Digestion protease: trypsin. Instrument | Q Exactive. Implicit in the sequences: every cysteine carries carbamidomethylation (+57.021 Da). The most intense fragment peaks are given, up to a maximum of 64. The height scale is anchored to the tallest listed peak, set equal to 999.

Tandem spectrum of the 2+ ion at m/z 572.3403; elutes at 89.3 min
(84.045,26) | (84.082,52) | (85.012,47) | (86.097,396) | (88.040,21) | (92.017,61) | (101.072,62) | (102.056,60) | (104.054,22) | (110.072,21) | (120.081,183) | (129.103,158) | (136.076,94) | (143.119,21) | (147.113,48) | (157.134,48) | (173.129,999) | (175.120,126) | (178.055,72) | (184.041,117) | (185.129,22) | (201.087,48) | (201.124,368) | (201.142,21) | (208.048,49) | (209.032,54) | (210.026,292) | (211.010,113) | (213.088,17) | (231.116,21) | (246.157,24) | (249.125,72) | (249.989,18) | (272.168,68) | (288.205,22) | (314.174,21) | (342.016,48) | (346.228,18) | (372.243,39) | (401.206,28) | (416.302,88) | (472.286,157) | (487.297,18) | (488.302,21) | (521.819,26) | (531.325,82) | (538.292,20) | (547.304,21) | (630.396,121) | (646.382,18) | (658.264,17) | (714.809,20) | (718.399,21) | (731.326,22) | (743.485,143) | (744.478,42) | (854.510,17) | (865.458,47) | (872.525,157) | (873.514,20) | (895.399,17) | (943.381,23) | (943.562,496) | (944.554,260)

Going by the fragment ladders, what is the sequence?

The precursor m/z of 572.3403 at charge 2+ translates to a neutral mass of 1142.666 Da.

The y series is read from the C-terminus and starts from water plus a proton (19.018):
y1 175.120: +156.102 = R
y2 288.205: +113.085 = L/I
y3 416.302: +128.097 = K
y4 531.325: +115.023 = D
y5 630.396: +99.071 = V
y6 743.485: +113.089 = L/I
y7 872.525: +129.040 = E
y8 943.562: +71.037 = A
Going from the last y ion to the whole peptide (MH+): 200.11 = possibly L/I + S, or T + V (order not shown)

b ladder (N-terminus first), start = proton (1.007):
b2 201.124: +200.117 = possibly L/I + S, or T + V (order not shown)
b4 401.206: +200.082 = possibly A + E (order not shown)

Sequence with mass gaps: <200.117>AELVDKLR. L is written for L/I.

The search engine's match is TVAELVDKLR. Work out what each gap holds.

TV weighs 200.116, for the gap of 200.117.
Total: 1142.666 Da calculated, 1142.666 Da from the precursor.

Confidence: 0.99
Matched peaks:
84.05	immonium E-H2O
84.08	immonium K-NH3
86.10	immonium L/I
88.04	immonium D
102.06	immonium E
173.13	a2
175.12	y1
201.09	internal AE
201.12	b2
288.21	y2
314.17	internal AEL
372.24	y6²⁺
401.21	b4
416.30	y3
472.29	y8²⁺
521.82	y9²⁺
531.33	y4
630.40	y5
743.49	y6
854.51	y7-H2O
872.53	y7
943.56	y8